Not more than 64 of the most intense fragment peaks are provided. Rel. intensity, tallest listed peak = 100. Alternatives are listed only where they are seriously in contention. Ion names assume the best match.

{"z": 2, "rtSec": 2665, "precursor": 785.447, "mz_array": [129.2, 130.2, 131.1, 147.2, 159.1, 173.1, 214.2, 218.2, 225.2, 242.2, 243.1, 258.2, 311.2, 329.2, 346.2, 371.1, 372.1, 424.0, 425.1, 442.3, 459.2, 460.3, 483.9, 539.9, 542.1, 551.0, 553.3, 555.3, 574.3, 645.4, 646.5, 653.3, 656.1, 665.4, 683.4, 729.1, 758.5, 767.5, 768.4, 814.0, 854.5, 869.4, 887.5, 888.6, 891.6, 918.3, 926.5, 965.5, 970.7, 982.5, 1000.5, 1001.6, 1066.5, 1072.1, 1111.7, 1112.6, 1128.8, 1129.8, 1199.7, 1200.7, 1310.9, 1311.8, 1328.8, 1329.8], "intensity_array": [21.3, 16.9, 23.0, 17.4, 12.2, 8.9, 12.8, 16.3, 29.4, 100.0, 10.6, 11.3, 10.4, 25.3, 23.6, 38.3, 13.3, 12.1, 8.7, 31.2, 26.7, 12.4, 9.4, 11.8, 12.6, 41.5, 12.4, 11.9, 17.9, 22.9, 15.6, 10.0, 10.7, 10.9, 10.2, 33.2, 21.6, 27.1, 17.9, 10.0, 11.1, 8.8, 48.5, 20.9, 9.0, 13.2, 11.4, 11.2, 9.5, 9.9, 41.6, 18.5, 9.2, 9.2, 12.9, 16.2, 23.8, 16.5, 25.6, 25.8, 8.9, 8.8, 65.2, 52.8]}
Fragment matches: 147.2 y1 +K; 218.2 y2 +A; 346.2 y3 +K; 459.2 y4 +I; 574.3 y5 +D; 645.4 y6 +A; 758.5 y7 +L; 887.5 y8 +E; 1000.5 y9 +L; 1128.8 y10 +Q; 1199.7 y11 +A; 1328.8 y12 +E; 729.1 y13 2+ +Q; 242.2 b2 +LQ; 371.1 b3 +E; 442.3 b4 +A; 683.4 b6 +QL; 129.2 y1-H2O; 329.2 y3-NH3; 982.5 y9-H2O; 225.2 b2-NH3; 553.3 b5-NH3; 665.4 b6-H2O; 214.2 a2; 1111.7 b10 or y10-NH3; 372.1 b3 M+1; 888.6 y8 M+1; 1001.6 y9 M+1; 1129.8 y10 M+1; 1329.8 y12 M+1
Match: LQEAQLELADIKAK, 0.99
Matched intensity: 64%
Bond coverage: 13 of 13
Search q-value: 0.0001
Taxon: Mus musculus
Precursor neutral mass: 1568.879 Da
Residues the ladder does not order: none

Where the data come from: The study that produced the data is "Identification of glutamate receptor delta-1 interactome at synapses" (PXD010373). Species sampled: Mus musculus. Conditions of this sample: strain: Swiss; material: brain synaptic membrane fraction; time: postnatal day 15; extract: immunoprecipitation, on-bead tryptic digest. The digesting enzyme was trypsin. Fragmentation: HCD; instrument: Orbitrap Fusion Lumos. MS2 resolution: low (0.5 m/z tolerance).